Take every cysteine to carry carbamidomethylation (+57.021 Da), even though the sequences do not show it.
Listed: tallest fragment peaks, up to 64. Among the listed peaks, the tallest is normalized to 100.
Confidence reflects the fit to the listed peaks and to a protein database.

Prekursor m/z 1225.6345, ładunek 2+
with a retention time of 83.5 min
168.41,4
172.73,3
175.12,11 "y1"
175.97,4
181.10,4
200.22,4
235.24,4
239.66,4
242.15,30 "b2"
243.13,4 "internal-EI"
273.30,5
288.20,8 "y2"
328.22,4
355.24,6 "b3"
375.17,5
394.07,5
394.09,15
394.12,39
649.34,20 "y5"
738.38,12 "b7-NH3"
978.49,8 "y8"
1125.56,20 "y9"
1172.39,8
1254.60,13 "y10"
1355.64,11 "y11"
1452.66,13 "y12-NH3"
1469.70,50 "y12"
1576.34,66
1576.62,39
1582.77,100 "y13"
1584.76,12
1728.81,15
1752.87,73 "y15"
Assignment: IQLTNQGIINTEFSEIMTELR (firm)
PTMs: none
Calculated monoisotopic mass: 2449.2523 Da
Precursor error: +0.9 ppm
Bonds covered: 12 of 20
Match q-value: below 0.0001
Measured neutral mass: 2449.254 Da

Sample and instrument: Organism: Schistosoma mansoni. Sample conditions: material: esophageal fragment; time: adult, 45 days after mouse infection. Enzyme: trypsin.